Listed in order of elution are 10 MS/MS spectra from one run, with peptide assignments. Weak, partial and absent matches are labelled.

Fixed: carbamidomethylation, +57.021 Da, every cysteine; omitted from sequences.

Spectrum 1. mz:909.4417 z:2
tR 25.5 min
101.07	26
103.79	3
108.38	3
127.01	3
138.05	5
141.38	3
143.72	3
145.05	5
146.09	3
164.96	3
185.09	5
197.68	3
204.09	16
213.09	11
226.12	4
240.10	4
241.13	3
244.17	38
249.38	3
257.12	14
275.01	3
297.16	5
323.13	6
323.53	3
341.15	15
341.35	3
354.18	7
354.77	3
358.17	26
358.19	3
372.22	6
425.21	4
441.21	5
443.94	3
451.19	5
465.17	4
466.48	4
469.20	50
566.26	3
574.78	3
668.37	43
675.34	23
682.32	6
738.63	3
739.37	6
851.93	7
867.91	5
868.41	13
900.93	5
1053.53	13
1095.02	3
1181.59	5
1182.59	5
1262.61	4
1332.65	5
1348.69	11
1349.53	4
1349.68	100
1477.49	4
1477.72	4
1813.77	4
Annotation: 244.17 y2 +PK; 372.22 y3 +Q; 668.37 y6 +PAQ; 1053.53 y9 +Q(deam)QQ; 1181.59 y10 +Q; 1349.68 y12 +PA; 675.34 y12^2+; 739.37 y13^2+ +Q; 851.93 y15^2+ +PQ; 213.09 b2 +DP; 341.15 b3 +Q; 469.20 b4 +Q; 566.26 b5 +P; 1332.65 y12-NH3; 323.13 b3-H2O; 451.19 b4-H2O; 185.09 a2; 441.21 a4; 900.93 p-NH3^2+; 226.12 internal PQ; 257.12 internal QQ; 297.16 internal QPA; 354.18 internal PQQ; 425.21 internal QQPA; 682.32 internal PAQQ(deam)QQ; 101.07 Q immonium; 1182.59 y10 13C
Top candidate: DPQQPAQQ(deam)QQPAQQPK - low, 40%; or DPQQPAQQQQ(deam)PAQQPK - very low, 30%; or DPQQPAQQQ(deam)QPAQQPK - very low, 30%
Positional isomers that this scan does not fully resolve.

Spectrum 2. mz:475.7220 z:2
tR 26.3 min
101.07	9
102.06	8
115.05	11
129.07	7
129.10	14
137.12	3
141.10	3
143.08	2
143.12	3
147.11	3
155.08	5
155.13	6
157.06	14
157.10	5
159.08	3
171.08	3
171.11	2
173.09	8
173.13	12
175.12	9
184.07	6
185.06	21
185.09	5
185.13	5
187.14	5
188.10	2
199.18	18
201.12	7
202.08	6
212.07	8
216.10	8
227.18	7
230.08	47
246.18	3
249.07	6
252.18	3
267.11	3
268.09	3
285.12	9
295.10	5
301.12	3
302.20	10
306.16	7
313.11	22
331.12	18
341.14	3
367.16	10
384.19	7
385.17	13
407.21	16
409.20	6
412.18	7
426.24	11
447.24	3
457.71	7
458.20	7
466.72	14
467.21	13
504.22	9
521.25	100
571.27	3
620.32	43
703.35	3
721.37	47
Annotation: 175.12 y1 +R; 306.16 y2 +M; 407.21 y3 +T; 521.25 y4 +N; 620.32 y5 +V; 721.37 y6 +T; 230.08 b2 +N(deam)N; 331.12 b3 +T; 504.22 y4-NH3; 703.35 y6-H2O; 409.20 y7-H2O^2+; 212.07 b2-H2O; 313.11 b3-H2O; 412.18 b4-H2O; 202.08 a2; 466.72 p-H2O^2+; 467.21 p-NH3^2+; 173.13 internal TV-CO; 188.10 internal NT-CO; 201.12 internal TV; 216.10 internal NT
Top candidate: N(deam)NTVNTMR - medium, 75%; or NN(deam)TVNTMR - very low, 20%
Positional isomers that this scan does not fully resolve.

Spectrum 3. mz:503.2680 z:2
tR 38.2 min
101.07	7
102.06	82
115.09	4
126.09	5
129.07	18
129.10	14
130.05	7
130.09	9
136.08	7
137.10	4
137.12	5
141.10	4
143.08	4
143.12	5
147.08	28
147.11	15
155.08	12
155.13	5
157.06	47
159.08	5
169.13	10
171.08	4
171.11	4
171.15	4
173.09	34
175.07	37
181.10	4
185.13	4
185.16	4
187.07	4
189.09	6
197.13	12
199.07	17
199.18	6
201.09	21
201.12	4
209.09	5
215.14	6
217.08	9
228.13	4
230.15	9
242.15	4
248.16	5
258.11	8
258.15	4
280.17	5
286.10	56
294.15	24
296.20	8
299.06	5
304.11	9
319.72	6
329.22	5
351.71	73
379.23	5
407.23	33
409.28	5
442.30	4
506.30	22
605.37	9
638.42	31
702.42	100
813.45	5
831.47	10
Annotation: 147.11 y1 +K; 294.15 y2 +M(ox); 407.23 y3 +I; 506.30 y4 +V; 605.37 y5 +V; 702.42 y6 +P; 351.71 y6^2+; 831.47 y7 +E; 175.07 b2 +SS; 304.11 b3 +E; 129.10 y1-H2O; 130.09 y1-NH3; 230.15 y2-CH4SO; 442.30 y4-CH4SO; 638.42 y6-CH4SO; 319.72 y6-CH4SO^2+; 813.45 y7-H2O; 157.06 b2-H2O; 286.10 b3-H2O; 147.08 a2; 169.13 internal PV-CO; 189.09 internal SE-CO; 197.13 internal PV; 199.07 internal SE-H2O; 217.08 internal SE; 296.20 internal PVV; 409.28 internal PVVI; 102.06 E immonium
Top candidate: SSEPVVIM(ox)K - high, 99%

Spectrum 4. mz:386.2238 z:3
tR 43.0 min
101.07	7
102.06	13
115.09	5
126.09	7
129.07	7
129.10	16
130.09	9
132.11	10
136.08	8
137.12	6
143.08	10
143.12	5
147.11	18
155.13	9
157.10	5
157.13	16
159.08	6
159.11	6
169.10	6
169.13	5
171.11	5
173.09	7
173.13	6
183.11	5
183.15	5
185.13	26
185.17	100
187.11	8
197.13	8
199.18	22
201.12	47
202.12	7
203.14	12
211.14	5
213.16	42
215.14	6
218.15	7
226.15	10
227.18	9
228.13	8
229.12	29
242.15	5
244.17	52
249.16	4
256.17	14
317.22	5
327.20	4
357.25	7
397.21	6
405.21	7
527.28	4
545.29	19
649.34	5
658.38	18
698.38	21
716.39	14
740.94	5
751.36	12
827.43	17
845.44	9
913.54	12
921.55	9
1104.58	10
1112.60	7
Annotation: 147.11 y1 +K; 244.17 y2 +P; 357.25 y3 +I; 716.39 y7; 845.44 y8 +E; 213.16 b2 +VI; 129.10 y1-H2O; 130.09 y1-NH3; 226.15 y2-H2O; 698.38 y7-H2O; 827.43 y8-H2O; 185.17 a2; 102.06 E immonium
Top candidate: VIVESASNIPK - high, 99%

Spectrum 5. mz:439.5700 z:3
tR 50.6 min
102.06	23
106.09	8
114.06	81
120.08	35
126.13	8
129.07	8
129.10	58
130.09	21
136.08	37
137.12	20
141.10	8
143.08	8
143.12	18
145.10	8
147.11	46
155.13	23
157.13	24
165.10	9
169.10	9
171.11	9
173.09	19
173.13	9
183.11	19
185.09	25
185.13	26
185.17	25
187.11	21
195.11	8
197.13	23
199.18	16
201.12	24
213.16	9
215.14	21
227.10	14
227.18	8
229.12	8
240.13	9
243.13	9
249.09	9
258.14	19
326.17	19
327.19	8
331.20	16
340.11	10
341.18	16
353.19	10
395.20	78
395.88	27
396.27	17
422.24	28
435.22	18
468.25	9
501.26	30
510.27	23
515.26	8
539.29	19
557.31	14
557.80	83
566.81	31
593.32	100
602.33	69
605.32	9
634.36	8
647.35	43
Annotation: 147.11 y1 +K; 422.24 y3 +FQ; 647.35 y5 +PQ; 510.27 y8^2+ +TRD; 566.81 y9^2+ +L; 602.33 y10^2+ +A; 114.06 b1 +(ac)-A; 185.09 b2 +A; 129.10 y1-H2O; 130.09 y1-NH3; 258.14 y2-NH3; 501.26 y8-H2O^2+; 557.80 y9-H2O^2+; 593.32 y10-H2O^2+; 157.13 internal AL-CO; 185.13 internal AL; 197.13 internal LT-H2O; 215.14 internal LT; 120.08 F immonium
Top candidate: (ac)-AALTRDPQFQK - high, 99%

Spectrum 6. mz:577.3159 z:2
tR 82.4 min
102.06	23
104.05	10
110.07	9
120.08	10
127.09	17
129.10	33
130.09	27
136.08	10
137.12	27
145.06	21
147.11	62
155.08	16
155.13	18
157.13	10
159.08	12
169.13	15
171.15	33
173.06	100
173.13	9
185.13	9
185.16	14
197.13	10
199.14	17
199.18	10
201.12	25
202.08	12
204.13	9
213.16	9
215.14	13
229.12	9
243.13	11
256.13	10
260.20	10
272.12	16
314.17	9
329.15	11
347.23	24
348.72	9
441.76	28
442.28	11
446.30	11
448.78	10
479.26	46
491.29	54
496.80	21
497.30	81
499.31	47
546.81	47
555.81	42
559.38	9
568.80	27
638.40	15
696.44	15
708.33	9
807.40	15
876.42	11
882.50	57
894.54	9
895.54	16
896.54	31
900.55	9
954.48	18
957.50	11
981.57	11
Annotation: 147.11 y1 +K; 260.20 y2 +I; 347.23 y3 +S; 446.30 y4 +V; 559.38 y5 +L; 696.44 y6 +H; 348.72 y6^2+; 882.50 y8 +GE; 441.76 y8^2+; 981.57 y9 +V; 491.29 y9^2+; 173.06 b1 +(carb)-E; 272.12 b2 +V; 329.15 b3 +G; 708.33 b6 +EHL; 807.40 b7 +V; 129.10 y1-H2O; 130.09 y1-NH3; 876.42 b8-H2O; 145.06 a1; 568.80 p-NH3^2+; 102.06 E immonium; 110.07 H immonium
Top candidate: (carb)-EVGEHLVSIK - high, 99%

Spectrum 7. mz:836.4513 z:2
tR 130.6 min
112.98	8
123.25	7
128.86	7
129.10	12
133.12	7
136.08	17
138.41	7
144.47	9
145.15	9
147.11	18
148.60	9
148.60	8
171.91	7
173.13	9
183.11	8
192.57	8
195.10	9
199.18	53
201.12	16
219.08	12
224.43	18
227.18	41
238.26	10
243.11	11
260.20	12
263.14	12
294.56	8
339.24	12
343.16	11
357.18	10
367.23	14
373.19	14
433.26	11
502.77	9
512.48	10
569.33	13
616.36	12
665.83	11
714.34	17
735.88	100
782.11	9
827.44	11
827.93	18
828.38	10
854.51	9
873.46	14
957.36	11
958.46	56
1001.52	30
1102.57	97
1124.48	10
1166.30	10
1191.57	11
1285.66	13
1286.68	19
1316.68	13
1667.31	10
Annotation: 147.11 y1 +K; 260.20 y2 +L; 616.36 y5 +NEL; 873.46 y7 +EQ; 1001.52 y8 +Q; 1102.57 y9 +T; 227.18 b2 +LL; 569.33 b5 +ENV; 129.10 y1-H2O; 714.34 y12-NH3^2+; 199.18 a2; 827.44 p-NH3^2+; 343.16 internal ENV; 357.18 internal LEN
Top candidate: LLENVTQEQNELLK picked at isotope +1 - fairly high, 90%

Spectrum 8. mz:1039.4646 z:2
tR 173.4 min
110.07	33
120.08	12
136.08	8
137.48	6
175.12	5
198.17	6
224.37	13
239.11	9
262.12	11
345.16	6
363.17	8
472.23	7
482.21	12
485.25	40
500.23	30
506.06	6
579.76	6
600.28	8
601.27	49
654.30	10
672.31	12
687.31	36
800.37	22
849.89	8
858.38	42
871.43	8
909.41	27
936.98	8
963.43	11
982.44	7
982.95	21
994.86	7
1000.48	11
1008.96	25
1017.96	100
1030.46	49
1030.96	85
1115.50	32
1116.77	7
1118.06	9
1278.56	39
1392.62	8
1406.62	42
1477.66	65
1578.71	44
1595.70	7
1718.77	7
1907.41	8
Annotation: 175.12 y1 +R; 485.25 y3 +YF; 600.28 y4 +D; 687.31 y5 +S; 871.43 y7 +AI; 1000.48 y8 +E; 1115.50 y9 +D; 1406.62 y11 +QY; 1477.66 y12 +A; 1578.71 y13 +T; 858.38 y14^2+ +H; 982.44 y16^2+ +FT; 262.12 b2 +(carb)-AF; 363.17 b3 +T; 500.23 b4 +H; 601.27 b5 +T; 672.31 b6 +A; 800.37 b7 +Q; 963.43 b8 +Y; 482.21 b8^2+; 345.16 b3-H2O; 654.30 b6-H2O; 472.23 a4; 1030.46 p-H2O^2+; 1030.96 p-NH3^2+; 239.11 internal TH; 110.07 H immonium; 120.08 F immonium; 136.08 Y immonium
Top candidate: (carb)-AFTHTAQYDEAISDYFR - high, 99%

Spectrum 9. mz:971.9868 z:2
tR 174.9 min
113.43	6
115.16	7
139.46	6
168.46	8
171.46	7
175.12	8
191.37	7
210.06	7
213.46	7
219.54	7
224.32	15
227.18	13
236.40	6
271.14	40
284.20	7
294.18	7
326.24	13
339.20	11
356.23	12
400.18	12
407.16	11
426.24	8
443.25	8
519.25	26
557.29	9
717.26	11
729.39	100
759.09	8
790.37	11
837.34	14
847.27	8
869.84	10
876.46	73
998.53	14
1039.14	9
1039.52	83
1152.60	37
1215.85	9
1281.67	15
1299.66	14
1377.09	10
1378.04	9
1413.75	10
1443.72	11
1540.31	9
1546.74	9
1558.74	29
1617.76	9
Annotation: 175.12 y1 +R; 519.25 y4 +TQD; 729.39 y6 +PI; 876.46 y7 +F; 1039.52 y8 +Y; 1152.60 y9 +L; 1443.72 y11 +YQ; 1558.74 y12 +D; 271.14 b3 +VNG; 790.37 b7; 400.18 internal NGID; 407.16 internal DYQ
Top candidate: VNGIDYQLYFPITQDR picked at isotope +1 - fairly high, 90%

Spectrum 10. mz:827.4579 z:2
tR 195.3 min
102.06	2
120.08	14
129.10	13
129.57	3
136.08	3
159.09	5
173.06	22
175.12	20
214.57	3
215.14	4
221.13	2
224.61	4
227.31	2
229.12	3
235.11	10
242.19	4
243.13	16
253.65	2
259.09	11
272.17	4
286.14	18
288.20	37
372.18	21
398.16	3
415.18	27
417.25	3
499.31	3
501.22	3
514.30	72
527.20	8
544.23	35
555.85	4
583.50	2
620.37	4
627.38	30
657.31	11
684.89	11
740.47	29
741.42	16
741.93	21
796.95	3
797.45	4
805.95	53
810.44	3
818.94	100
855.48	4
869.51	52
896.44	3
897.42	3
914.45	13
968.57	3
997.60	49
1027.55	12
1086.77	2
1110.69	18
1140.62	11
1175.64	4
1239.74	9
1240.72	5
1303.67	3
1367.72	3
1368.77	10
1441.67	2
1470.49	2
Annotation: 175.12 y1 +R; 288.20 y2 +I; 417.25 y3 +E; 514.30 y4 +P; 627.38 y5 +L; 740.47 y6 +L; 869.51 y7 +E; 997.60 y8 +K; 499.31 y8^2+; 1110.69 y9 +L; 555.85 y9^2+; 1239.74 y10 +E; 620.37 y10^2+; 1368.77 y11 +E; 684.89 y11^2+; 173.06 b1 +(carb)-E; 286.14 b2 +I; 415.18 b3 +E; 544.23 b4 +E; 657.31 b5 +L; 914.45 b7 +KE; 1140.62 b9 +LL; 896.44 b7-H2O; 897.42 b7-NH3; 818.94 p-NH3^2+; 215.14 internal IE-CO; 242.19 internal LK; 243.13 internal IE; 259.09 internal EE; 372.18 internal IEE; 102.06 E immonium
Top candidate: (carb)-EIEELKELLPEIR - high, 99%

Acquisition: Species of origin: Homo sapiens. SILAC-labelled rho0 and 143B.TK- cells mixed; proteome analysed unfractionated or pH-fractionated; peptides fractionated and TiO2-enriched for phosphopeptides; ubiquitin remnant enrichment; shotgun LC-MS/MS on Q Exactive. Sample details: material: cells; strain: 143B.TK- and its rho0 derivative (mixed); method: SILAC labelling, Q Exactive; silac mix: rho0 cells versus parental 143B.TK- cells. Proteolysis was carried out with trypsin. Peptides were fragmented with HCD.